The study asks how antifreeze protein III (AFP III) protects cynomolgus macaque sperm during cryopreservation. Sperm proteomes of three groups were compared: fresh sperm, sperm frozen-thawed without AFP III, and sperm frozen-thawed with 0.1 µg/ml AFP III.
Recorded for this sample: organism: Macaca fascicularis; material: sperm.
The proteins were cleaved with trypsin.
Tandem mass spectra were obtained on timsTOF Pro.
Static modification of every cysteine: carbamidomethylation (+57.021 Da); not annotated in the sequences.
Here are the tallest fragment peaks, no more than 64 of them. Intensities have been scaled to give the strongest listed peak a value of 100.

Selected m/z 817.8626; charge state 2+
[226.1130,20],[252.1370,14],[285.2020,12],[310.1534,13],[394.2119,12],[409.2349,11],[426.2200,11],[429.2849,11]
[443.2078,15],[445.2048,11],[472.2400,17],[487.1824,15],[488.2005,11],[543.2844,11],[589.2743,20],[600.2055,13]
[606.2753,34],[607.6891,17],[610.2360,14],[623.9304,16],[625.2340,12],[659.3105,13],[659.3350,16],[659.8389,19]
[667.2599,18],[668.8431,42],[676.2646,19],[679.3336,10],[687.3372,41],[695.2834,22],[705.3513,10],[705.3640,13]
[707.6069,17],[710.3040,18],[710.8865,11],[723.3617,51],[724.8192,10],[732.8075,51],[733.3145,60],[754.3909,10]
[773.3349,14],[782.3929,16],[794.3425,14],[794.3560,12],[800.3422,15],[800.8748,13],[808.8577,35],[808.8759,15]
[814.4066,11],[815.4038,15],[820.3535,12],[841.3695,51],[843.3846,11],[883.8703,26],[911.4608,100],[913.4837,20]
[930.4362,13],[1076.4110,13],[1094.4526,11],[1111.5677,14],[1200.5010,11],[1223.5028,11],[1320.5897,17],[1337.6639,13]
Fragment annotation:
y4-H2O+	472.2400
y11-H2O++	667.2599
y11++	676.2646
b12++	695.2834
y12++	732.8075
y12++ 13C	733.3145
y13-H2O++	773.3349
b7+	794.3560
precursor-H2O++	808.8577
y7+	841.3695
y9-NH3+	1076.4110
Peptide: AVLEEDHYGMEDVK
Probability correct: 0.30
Close rivals: none